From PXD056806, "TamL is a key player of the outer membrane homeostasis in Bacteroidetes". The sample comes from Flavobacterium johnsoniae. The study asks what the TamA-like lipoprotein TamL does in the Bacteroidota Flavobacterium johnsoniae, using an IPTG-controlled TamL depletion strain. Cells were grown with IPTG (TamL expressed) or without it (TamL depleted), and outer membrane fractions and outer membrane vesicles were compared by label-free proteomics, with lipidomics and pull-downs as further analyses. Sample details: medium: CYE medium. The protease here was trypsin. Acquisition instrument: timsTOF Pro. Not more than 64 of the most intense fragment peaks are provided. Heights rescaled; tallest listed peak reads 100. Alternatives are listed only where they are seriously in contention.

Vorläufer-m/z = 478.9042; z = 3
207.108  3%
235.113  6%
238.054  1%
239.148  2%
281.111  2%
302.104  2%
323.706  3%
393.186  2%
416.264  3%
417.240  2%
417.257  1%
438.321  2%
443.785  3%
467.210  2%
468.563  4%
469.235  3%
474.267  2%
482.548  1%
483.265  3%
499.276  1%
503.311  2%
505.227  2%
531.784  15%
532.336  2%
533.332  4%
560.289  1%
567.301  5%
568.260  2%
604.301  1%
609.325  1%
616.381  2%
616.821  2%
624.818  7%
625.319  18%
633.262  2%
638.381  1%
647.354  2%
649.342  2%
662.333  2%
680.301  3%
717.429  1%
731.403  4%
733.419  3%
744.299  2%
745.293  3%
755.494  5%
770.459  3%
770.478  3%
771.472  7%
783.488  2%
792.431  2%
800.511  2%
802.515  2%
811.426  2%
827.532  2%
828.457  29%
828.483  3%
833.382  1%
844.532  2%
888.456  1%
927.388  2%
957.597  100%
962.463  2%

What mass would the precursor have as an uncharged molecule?
Mass (neutral) 1433.691 Da, computed as (m/z − 1.00728) × 3.

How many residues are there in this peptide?
It contains 13 residues.

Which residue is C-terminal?
The residue is arginine (R).

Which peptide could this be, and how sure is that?
GEDAPHPDLSQIR
Confidence: 99%

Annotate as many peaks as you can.
416.264,y3
483.265,y8^2+
531.784,y9^2+
567.301,y10^2+
616.381,y5
624.818,y11^2+
731.403,y6
811.426,y7-NH3
828.457,y7

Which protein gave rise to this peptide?
GMP synthase [glutamine-hydrolyzing] (guaA, A5FHB4), residues 58 to 70.

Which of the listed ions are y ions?
y3, y5, y6, y7, y8, y9, y10 and y11.

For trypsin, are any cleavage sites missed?
Missed sites: 0.